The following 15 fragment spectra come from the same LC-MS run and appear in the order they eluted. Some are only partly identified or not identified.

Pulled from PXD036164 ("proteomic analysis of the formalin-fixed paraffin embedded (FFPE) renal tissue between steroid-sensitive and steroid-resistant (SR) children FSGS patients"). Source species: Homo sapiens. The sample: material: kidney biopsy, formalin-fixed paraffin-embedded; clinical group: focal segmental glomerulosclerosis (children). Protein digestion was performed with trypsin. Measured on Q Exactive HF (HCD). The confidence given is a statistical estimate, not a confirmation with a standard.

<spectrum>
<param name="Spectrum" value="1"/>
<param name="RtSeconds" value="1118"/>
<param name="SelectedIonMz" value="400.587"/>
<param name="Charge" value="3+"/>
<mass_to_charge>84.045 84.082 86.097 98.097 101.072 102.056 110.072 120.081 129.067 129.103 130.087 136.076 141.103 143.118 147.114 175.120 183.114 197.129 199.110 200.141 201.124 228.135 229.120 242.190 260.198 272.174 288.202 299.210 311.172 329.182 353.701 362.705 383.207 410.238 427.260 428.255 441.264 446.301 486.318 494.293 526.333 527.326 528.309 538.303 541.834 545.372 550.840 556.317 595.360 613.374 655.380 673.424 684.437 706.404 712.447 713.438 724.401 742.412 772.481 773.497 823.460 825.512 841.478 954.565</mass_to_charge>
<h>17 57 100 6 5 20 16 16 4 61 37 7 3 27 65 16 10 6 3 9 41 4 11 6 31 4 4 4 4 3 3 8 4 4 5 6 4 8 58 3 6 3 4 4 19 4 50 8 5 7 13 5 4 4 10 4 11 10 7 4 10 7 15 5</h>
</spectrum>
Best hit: VEGK[Methyl]VQVSVLK
Probability correct: 85%
Other possibilities: something unlisted [15%]
Ions assigned: 86.097 = Imm-L/I, 147.114 = y1, 129.103 = y1-H2O, 486.318 = y9²⁺, 84.082 = Imm-K-NH3, 550.840 = y10²⁺, 201.124 = a2, 130.087 = y1-NH3, 260.198 = y2, 102.056 = Imm-E, 541.834 = y10-H2O²⁺, 84.045 = Imm-E-H2O, 841.478 = b8, 655.380 = b6, 229.120 = b2, 823.460 = b8-H2O, 200.141 = GK[Methyl] internal, 446.301 = y4, 772.481 = y7, 428.255 = b4, 242.190 = y2-H2O, 101.072 = Imm-Q, 673.424 = y6, 545.372 = y5, 410.238 = b4-H2O, 299.210 = GK[Methyl]V internal, 311.172 = EGK[Methyl]-H2O internal, 228.135 = VQ internal, 527.326 = b5, 329.182 = EGK[Methyl] internal

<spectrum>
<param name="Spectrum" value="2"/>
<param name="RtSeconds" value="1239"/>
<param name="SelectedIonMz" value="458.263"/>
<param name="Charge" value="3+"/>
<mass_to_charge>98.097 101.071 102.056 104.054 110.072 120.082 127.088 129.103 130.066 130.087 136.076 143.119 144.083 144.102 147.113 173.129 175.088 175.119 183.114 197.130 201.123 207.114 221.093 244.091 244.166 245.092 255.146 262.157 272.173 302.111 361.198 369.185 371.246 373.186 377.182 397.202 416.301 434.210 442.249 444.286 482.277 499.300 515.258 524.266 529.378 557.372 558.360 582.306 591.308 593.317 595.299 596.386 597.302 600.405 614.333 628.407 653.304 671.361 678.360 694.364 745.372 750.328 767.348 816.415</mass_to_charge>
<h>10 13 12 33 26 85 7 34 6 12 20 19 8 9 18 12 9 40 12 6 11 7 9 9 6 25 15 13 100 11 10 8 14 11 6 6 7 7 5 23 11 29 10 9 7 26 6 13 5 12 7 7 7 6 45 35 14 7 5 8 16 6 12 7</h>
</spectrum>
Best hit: K[Methyl]TTVLAMDQVPR
Probability correct: 85%
Other possibilities: something unlisted [15%]
Ions assigned: 272.173 = y2, 614.333 = y5, 175.119 = y1, 628.407 = b6, 104.054 = Imm-M, 499.300 = y4, 557.372 = b5, 444.286 = b4, 745.372 = y6, 255.146 = y2-NH3, 371.246 = y3, 101.071 = Imm-Q, 173.129 = TV-CO internal, 183.114 = TV-H2O internal, 201.123 = TV internal, 373.186 = y6²⁺, 482.277 = y4-NH3, 597.302 = y5-NH3, 816.415 = y7, 529.378 = a5, 197.130 = VP internal, 244.166 = b2, 591.308 = b11-NH3²⁺

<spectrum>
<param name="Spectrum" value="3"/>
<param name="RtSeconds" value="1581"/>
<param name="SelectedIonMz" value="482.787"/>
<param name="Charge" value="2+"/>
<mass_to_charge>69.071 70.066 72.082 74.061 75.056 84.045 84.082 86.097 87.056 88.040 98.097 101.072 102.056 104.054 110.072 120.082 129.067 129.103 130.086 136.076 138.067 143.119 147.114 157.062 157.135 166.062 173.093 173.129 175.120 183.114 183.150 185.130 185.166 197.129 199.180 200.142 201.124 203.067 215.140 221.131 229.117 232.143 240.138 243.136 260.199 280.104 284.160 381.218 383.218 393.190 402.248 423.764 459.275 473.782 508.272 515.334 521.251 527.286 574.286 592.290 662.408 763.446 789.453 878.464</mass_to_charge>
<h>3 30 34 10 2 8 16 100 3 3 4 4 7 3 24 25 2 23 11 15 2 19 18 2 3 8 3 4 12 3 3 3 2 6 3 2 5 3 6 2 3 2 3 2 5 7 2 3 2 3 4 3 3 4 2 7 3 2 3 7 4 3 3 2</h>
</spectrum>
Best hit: [Formyl]-HNIQALLK
Probability correct: 75%
Other possibilities: something unlisted [25%]
Ions assigned: 86.097 = Imm-L/I, 110.072 = Imm-H, 129.103 = y1-H2O, 147.114 = y1, 84.082 = Imm-K-NH3, 130.086 = y1-NH3, 166.062 = b1, 84.045 = Imm-Q-NH3, 592.290 = b5, 280.104 = b2, 260.199 = y2, 473.782 = precursor-H2O²⁺, 101.072 = Imm-Q, 393.190 = b3, 521.251 = b4, 87.056 = Imm-N, 138.067 = a1

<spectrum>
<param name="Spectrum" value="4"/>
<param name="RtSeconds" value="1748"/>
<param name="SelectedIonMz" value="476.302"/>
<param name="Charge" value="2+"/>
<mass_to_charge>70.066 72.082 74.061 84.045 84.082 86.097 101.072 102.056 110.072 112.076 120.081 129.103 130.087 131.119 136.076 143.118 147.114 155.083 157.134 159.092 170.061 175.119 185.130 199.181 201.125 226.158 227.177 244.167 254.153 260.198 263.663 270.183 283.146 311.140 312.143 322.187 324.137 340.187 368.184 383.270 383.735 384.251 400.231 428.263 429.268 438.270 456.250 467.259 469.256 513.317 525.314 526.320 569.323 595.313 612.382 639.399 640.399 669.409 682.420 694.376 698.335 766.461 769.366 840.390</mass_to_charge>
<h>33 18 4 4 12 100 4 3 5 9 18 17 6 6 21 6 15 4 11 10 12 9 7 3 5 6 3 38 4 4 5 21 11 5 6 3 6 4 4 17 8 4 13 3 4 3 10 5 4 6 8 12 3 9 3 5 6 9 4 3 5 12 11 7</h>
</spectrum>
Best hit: [Formyl]-LKLIPDPK
Probability correct: 50%
Other possibilities: LK[Formyl]LIPDPK [35%]
Positional isomers that this scan does not fully resolve.
Ions assigned (best match): 86.097 = Imm-L/I, 244.167 = y2, 70.066 = Imm-P, 270.183 = b2, 129.103 = y1-H2O, 383.270 = b3, 147.114 = y1, 84.082 = Imm-K-NH3, 456.250 = y4, 130.087 = y1-NH3, 226.158 = y2-H2O, 682.420 = y6, 569.323 = y5

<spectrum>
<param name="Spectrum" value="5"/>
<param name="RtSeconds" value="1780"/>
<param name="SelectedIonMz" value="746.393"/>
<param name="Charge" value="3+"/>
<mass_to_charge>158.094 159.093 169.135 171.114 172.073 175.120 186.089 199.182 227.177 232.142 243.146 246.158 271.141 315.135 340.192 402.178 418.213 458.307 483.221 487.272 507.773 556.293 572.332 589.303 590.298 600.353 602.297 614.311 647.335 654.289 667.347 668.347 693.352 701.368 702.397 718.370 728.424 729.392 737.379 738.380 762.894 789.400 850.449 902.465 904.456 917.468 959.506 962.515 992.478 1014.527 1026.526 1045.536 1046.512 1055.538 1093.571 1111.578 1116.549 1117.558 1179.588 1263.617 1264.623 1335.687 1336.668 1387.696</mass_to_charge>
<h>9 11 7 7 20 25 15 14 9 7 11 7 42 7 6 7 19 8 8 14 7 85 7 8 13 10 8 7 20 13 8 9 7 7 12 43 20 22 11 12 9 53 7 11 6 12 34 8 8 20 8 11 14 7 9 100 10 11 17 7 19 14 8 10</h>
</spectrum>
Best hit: [Carbamidomethyl]-AGESVLVHGASGGVGLAAC[Carbamidomethyl]QIAR
Probability correct: 65%
Other possibilities: something unlisted [35%]
Ions assigned: 789.400 = y7, 718.370 = y6, 271.141 = GGVG internal, 959.506 = y9, 175.120 = y1, 647.335 = y5, 1179.588 = b13, 186.089 = b2, 1335.687 = b15, 590.298 = b13²⁺, 1387.696 = y15, 762.894 = y16²⁺, 668.347 = b15²⁺, 158.094 = a2, 483.221 = b5-H2O, 1026.526 = y21²⁺, 315.135 = b3, 850.449 = b8, 614.311 = b6, 246.158 = y2

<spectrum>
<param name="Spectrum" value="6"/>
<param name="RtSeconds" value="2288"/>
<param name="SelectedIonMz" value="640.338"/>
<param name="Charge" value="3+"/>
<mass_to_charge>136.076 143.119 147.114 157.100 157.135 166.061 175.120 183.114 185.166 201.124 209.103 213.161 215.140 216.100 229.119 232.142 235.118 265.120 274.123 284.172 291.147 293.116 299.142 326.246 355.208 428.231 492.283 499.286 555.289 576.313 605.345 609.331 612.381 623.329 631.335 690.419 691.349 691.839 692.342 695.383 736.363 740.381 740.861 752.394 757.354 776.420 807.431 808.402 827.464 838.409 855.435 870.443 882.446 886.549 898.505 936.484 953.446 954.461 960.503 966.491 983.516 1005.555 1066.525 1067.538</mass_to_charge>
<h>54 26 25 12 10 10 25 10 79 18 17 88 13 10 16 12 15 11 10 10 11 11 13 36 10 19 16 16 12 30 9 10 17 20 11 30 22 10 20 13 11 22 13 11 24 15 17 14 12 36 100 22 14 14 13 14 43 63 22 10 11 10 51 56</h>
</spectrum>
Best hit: GVAGAHGLLC[Carbamidomethyl]LLSDH[Carbamidomethyl]VDK
Probability correct: 35%
Other possibilities: something unlisted [65%]
Ions assigned: 147.114 = y1, 757.354 = y6, 870.443 = y7, 936.484 = b10, 555.289 = y4, 157.100 = b2, 983.516 = y8, 966.491 = y8-NH3

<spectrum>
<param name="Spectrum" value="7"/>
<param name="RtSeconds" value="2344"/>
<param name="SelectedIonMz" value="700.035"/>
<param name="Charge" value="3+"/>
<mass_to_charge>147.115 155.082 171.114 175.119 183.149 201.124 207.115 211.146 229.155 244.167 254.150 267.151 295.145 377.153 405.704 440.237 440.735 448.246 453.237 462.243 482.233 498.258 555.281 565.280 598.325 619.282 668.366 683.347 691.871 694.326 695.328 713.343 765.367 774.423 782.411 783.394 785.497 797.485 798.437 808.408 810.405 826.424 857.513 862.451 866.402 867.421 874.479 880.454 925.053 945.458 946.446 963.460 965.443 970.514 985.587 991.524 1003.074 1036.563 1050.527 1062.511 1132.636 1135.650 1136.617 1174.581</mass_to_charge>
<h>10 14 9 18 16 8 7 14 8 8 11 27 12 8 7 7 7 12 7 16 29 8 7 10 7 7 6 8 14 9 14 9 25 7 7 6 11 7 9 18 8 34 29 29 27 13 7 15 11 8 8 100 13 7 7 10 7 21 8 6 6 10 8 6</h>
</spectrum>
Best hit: FGK[Formyl]HGGTIPIVPTAEFQDR
Probability correct: 45%
Other possibilities: [Formyl]-FGKHGGTIPIVPTAEFQDR [40%]; something unlisted [15%]
Positional isomers that this scan does not fully resolve.
Ions assigned (best match): 963.460 = y8, 826.424 = b8, 482.233 = y8²⁺, 866.402 = y7, 765.367 = y6, 1036.563 = b10, 808.408 = b8-H2O, 175.119 = y1, 183.149 = IP-CO internal, 462.243 = b9²⁺, 211.146 = IP internal, 695.328 = b7-H2O, 565.280 = y4, 1135.650 = b11, 694.326 = y5, 713.343 = b7, 498.258 = b4, 946.446 = y8-NH3, 945.458 = y8-H2O, 555.281 = b5, 453.237 = b9-H2O²⁺, 1062.511 = y9

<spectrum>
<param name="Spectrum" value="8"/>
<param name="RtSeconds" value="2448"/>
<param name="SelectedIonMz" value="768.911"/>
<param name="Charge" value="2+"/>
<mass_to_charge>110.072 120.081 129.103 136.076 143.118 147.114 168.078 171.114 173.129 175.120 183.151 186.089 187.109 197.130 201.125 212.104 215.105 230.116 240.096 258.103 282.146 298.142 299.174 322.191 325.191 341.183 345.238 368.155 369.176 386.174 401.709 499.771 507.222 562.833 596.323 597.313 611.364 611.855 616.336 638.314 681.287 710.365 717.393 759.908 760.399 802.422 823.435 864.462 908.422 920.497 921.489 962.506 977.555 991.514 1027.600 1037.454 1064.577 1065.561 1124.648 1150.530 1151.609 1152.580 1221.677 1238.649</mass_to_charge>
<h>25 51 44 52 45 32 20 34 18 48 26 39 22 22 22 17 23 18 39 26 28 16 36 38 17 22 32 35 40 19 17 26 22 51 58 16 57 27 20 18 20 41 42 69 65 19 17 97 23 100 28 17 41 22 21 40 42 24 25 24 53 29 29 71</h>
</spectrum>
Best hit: QGLSSSIFTK[Formyl]DLGR
Probability correct: 90%
Other possibilities: none found
Ions assigned: 864.462 = y7, 1238.649 = y11, 759.908 = precursor-H2O²⁺, 760.399 = precursor-NH3²⁺, 1151.609 = y10, 120.081 = Imm-F, 175.120 = y1, 717.393 = y6, 1064.577 = y9, 977.555 = y8, 369.176 = b4-NH3, 186.089 = b2, 299.174 = b3, 282.146 = b3-NH3, 921.489 = b9, 168.078 = b2-H2O, 616.336 = y5, 802.422 = b8-H2O

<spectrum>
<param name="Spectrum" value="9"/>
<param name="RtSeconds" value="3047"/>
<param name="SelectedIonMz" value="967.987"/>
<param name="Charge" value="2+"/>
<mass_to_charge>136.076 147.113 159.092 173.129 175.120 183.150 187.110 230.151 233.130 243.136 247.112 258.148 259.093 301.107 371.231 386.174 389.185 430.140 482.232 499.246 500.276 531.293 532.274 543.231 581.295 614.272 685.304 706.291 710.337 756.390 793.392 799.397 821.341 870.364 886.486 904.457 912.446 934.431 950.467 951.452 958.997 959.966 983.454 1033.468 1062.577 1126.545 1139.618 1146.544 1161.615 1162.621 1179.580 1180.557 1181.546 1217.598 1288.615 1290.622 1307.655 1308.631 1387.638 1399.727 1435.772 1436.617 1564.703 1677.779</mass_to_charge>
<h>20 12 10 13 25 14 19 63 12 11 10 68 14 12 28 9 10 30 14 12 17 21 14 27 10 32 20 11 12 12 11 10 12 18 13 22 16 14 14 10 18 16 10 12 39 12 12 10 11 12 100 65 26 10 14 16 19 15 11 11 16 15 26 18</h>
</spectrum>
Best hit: [Carbamidomethyl]-TVIEQQPVLC[Carbamidomethyl]EVFC[Carbamidomethyl]R
Probability correct: 70%
Other possibilities: something unlisted [30%]
Ions assigned: 1179.580 = y9, 258.148 = b2, 230.151 = a2, 371.231 = b3, 175.120 = y1, 1307.655 = y10, 870.364 = y6, 958.997 = precursor-H2O²⁺, 500.276 = b4, 1290.622 = y10-NH3, 482.232 = y3, 756.390 = b6, 710.337 = y5, 983.454 = y7, 581.295 = y4

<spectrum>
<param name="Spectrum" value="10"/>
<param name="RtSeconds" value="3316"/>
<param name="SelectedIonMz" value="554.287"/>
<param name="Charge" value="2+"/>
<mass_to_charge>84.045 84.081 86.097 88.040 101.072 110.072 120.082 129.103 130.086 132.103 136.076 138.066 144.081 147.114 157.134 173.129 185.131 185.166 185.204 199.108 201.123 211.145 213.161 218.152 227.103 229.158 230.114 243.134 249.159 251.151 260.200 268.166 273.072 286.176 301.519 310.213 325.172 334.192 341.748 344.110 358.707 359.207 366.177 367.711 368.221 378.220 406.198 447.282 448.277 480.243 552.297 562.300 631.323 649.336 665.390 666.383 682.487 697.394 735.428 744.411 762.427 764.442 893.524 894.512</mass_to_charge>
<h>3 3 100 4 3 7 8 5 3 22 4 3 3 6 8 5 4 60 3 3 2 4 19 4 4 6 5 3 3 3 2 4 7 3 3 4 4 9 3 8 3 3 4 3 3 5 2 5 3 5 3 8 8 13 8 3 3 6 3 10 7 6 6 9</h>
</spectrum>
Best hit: [Formyl]-EDAVLEYLK
Probability correct: 70%
Other possibilities: something unlisted [30%]
Ions assigned: 86.097 = Imm-L/I, 665.390 = y5, 344.110 = b3, 273.072 = b2, 764.442 = y6, 147.114 = y1, 129.103 = y1-H2O, 88.040 = Imm-D, 136.076 = Imm-Y, 84.081 = Imm-K-NH3, 84.045 = Imm-E-H2O, 130.086 = y1-NH3, 552.297 = y4, 260.200 = y2, 406.198 = LEY internal

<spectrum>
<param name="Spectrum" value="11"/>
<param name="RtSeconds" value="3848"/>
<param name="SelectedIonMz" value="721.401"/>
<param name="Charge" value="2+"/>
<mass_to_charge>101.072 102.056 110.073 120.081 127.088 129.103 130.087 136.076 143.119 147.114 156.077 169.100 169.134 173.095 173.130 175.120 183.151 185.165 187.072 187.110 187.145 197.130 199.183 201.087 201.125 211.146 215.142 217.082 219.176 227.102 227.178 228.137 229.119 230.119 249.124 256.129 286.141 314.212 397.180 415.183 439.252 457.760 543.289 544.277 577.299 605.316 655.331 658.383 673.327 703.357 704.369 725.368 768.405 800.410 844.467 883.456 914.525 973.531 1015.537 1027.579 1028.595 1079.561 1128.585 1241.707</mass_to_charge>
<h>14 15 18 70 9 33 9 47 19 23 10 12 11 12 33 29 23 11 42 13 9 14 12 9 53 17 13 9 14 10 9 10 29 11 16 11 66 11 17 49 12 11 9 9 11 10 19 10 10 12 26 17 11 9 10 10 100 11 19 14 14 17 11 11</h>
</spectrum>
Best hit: [Formyl]-SLGEIPIVESEIK
Probability correct: 85%
Other possibilities: something unlisted [15%]
Ions assigned: 914.525 = y8, 286.141 = b3, 201.125 = a2, 415.183 = b4, 129.103 = y1-H2O, 229.119 = b2, 147.114 = y1, 655.331 = PIVESE internal, 102.056 = Imm-E, 457.760 = y8²⁺, 605.316 = y5, 130.087 = y1-NH3

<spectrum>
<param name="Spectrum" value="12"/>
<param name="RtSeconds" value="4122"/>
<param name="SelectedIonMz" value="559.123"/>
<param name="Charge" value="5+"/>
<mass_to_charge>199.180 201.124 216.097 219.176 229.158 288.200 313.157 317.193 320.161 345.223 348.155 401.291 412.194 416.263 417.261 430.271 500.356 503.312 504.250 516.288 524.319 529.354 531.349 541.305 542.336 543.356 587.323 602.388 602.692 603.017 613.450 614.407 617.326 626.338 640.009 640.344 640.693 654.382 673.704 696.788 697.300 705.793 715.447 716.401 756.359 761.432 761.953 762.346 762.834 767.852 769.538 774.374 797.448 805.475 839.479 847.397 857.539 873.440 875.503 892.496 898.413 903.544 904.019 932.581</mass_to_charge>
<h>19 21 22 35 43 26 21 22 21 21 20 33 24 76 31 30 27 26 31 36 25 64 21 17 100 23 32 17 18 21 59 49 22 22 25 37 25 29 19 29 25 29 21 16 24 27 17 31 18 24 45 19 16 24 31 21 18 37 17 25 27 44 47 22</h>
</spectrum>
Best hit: no peptide assigned

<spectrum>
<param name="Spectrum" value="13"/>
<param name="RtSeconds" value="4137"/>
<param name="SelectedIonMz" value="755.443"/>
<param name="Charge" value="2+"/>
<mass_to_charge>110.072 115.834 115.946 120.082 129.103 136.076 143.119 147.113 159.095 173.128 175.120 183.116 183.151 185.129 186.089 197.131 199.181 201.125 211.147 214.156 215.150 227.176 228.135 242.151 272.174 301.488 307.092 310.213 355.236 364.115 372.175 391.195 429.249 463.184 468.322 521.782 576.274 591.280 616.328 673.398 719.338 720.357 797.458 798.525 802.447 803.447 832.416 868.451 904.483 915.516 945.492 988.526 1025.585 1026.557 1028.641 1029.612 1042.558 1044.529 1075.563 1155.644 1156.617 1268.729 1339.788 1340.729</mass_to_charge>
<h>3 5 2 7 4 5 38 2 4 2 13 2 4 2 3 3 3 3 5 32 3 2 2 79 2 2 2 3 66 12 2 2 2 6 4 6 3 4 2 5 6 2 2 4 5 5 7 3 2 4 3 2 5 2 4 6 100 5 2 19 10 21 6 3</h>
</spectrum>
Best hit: [Carbamidomethyl]-IALLPLLQAETDR
Probability correct: 70%
Other possibilities: something unlisted [30%]
Ions assigned: 1042.558 = y9, 242.151 = b2, 355.236 = b3, 143.119 = a1, 214.156 = a2, 1268.729 = y11, 1155.644 = y10, 175.120 = y1, 832.416 = y7, 521.782 = y9²⁺, 719.338 = y6, 211.147 = LP internal, 591.280 = y5, 468.322 = b4, 183.151 = LP-CO internal, 945.492 = y8, 199.181 = LL-CO internal, 391.195 = y3, 227.176 = LL internal, 185.129 = AL internal

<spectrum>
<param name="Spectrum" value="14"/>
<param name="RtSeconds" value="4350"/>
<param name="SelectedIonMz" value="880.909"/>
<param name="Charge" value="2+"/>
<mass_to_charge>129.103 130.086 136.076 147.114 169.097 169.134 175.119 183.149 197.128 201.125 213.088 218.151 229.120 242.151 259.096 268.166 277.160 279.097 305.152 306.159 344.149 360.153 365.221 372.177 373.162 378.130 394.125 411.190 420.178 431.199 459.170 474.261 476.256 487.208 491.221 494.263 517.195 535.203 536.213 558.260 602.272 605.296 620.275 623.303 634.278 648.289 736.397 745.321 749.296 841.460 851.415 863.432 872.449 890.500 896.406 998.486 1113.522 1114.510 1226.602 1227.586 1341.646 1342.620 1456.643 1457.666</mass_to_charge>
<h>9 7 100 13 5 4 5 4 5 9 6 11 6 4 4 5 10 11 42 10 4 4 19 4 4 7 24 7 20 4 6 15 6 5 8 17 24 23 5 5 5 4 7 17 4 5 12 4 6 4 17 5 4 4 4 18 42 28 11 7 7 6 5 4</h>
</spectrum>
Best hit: [Formyl]-LYDDIDFDIEEFAK
Probability correct: 80%
Other possibilities: something unlisted [20%]
Ions assigned: 136.076 = Imm-Y, 1113.522 = y9, 305.152 = b2, 517.195 = b4-H2O, 394.125 = YDD internal, 535.203 = b4, 420.178 = b3, 365.221 = y3, 998.486 = y8, 851.415 = y7, 623.303 = y5, 494.263 = y4, 147.114 = y1, 736.397 = y6, 218.151 = y2, 279.097 = YD internal, 1226.602 = y10, 277.160 = a2, 201.125 = y2-NH3, 129.103 = y1-H2O, 130.086 = y1-NH3, 378.130 = DFD internal, 1341.646 = y11, 476.256 = y4-H2O, 229.120 = DI internal, 648.289 = b5, 487.208 = DIEE internal, 1456.643 = y12, 605.296 = y5-H2O, 344.149 = DDI internal, 259.096 = EE internal, 745.321 = b6-H2O, 372.177 = IEE internal

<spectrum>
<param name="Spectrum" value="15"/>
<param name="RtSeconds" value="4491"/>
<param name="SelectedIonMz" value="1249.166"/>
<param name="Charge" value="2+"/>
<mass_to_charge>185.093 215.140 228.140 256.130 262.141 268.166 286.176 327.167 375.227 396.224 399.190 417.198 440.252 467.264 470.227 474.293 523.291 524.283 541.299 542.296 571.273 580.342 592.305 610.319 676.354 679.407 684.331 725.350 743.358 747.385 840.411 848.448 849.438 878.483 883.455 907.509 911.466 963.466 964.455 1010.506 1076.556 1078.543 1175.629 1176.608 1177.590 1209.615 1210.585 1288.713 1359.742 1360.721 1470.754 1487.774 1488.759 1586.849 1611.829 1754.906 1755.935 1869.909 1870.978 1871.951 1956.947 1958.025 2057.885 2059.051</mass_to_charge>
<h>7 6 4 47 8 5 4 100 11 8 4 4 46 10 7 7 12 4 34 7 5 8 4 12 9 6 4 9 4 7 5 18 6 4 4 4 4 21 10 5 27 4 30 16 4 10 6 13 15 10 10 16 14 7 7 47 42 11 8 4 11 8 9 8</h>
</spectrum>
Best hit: [Formyl]-GVAALTSDPAVQAIVLDTASDVLDK
Probability correct: 90%
Other possibilities: none found
Ions assigned: 327.167 = b4, 256.130 = b3, 440.252 = b5, 541.299 = b6, 1175.629 = y11, 1076.556 = y10, 963.466 = y9, 848.448 = y8, 1359.742 = y13, 1288.713 = y12, 610.319 = b7-H2O, 523.291 = b6-H2O, 375.227 = y3, 1209.615 = b13, 467.264 = PAVQA internal, 676.354 = y6, 725.350 = b8-H2O, 396.224 = PAVQ internal, 262.141 = y2, 474.293 = y4, 747.385 = y7, 185.093 = b2, 215.140 = LT internal, 1010.506 = b11, 268.166 = PAV internal, 840.411 = b9, 417.198 = LTSD internal, 743.358 = b8, 286.176 = ALT internal